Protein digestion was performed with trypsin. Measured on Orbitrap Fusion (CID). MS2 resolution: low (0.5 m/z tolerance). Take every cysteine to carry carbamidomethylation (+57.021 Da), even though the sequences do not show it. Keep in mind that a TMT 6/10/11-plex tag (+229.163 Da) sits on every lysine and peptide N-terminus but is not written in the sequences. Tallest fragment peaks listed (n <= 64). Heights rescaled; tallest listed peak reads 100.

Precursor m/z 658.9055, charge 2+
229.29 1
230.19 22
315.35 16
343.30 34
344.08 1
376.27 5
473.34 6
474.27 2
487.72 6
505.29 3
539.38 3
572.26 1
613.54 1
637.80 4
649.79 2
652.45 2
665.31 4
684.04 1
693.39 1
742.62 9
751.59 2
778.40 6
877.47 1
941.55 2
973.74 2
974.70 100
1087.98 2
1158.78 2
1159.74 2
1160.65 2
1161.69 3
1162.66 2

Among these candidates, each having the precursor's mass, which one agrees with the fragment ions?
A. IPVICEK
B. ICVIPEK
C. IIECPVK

Choice A (IPVICEK). Match counts for b and y ions: 11 for A, 6 for B and 6 for C.

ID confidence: confident
Interpreted peaks: 376.27: y1, 505.29: y2, 665.31: y3, 778.40: y4, 974.70: y6, 487.72: y6(2+), 343.30: b1, 539.38: b3, 652.45: b4, 941.55: b6, 315.35: a1